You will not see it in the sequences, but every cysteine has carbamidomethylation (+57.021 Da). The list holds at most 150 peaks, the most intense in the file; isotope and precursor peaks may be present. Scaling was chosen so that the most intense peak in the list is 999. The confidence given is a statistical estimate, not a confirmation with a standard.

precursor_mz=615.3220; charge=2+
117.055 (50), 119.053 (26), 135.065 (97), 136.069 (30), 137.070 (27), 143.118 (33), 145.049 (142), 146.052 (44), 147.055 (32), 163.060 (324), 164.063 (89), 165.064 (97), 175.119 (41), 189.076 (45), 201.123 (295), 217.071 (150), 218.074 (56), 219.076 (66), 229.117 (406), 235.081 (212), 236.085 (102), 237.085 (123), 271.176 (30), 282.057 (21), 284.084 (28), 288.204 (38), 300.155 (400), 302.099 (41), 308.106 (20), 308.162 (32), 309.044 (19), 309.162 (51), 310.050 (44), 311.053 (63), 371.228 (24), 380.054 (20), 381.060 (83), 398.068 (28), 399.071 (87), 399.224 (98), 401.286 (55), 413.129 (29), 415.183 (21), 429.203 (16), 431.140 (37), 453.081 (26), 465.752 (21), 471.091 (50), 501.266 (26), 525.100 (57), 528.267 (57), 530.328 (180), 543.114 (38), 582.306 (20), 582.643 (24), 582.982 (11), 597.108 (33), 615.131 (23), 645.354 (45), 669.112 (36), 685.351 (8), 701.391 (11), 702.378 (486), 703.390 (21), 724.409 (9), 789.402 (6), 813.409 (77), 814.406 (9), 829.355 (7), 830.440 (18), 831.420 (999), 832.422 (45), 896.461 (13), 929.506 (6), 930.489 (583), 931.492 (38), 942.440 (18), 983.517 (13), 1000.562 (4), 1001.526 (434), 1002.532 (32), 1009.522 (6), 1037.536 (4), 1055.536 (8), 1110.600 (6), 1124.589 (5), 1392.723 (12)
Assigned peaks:
* 175.119 = y1
* 201.123 = a2
* 229.117 = b2
* 271.176 = y2-NH3
* 288.204 = y2
* 300.155 = b3
* 401.286 = y3
* 465.752 = y8++
* 501.266 = y9++
* 530.328 = y4
* 701.391 = y6
* 829.355 = b8
* 930.489 = y8
* 931.492 = y8 isotope
* 942.440 = b9
* 983.517 = y9-H2O
* 1001.526 = y9
* 1002.532 = y9 isotope
* 1037.536 = b10-H2O
* 1055.536 = b10
Sequences that fit:
1. DLATQGNEIIR	probable, 90%
Formula: C51H88N16O19; Mass error: -9.5 ppm; Explained intensity: 36%; Backbone bonds with an ion: 7 of 10; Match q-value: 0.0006; Source protein: Ribulose bisphosphate carboxylase large chain (rbcL, A0A8F5V8I7); Protein's organism: Arabidopsis thaliana; Precursor neutral mass: 1228.629 Da

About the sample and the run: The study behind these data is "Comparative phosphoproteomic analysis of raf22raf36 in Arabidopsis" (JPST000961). Taxonomy: Arabidopsis thaliana. The study examines how the Raf-like kinases Raf36 and Raf22, which act downstream of SnRK2 kinases, shape abscisic acid (ABA) signalling in Arabidopsis. Phosphoproteomes of wild-type and raf22raf36-1 double mutant plants were compared to find proteins phosphorylated downstream of these kinases. The proteins were cleaved with trypsin. The peptides were measured on TripleTOF 5600.